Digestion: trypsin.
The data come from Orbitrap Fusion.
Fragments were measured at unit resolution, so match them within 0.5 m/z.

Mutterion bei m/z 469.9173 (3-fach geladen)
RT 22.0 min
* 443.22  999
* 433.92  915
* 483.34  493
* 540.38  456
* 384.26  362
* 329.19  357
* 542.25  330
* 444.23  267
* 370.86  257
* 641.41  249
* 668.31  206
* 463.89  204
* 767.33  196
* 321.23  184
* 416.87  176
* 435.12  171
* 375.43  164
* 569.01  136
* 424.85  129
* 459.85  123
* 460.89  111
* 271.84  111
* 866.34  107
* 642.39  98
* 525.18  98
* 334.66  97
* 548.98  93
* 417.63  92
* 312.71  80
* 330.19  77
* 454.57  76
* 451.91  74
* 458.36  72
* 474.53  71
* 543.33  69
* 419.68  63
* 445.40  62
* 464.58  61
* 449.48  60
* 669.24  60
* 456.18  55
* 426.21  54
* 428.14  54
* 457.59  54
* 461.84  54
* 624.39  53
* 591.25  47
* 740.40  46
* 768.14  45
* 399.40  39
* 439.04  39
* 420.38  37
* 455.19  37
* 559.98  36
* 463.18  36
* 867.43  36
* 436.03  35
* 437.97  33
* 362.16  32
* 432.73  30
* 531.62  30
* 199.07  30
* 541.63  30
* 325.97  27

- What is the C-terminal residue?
  R, that is, arginine.

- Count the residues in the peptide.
  14 residues long.

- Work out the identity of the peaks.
  - y3+, 329.19
- y4+, 443.22
- y5+, 542.25
- y5++, 271.84
- y6+, 641.41
- y6++, 321.23
- y7+, 740.40
- y7++, 370.86
- y8++, 420.38
- b7+, 668.31
- b7++, 334.66
- b8+, 767.33
- b8++, 384.26
- b9+, 866.34
- b9++, 433.92
- b10++, 483.34
- b11++, 540.38
- b12++, 569.01
- y4-NH3+, 426.21
- y5-NH3+, 525.18
- b8-H2O++, 375.43
- b9-H2O++, 424.85
- precursor-H2O+++, 463.89
- y4+ isotope, 444.23
- y5+ isotope, 543.33
- y6+ isotope, 642.39
- b7+ isotope, 669.24
- b8+ isotope, 768.14
- b9+ isotope, 867.43

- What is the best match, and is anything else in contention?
  THDGGTVVVVNGPR [secure, 99%]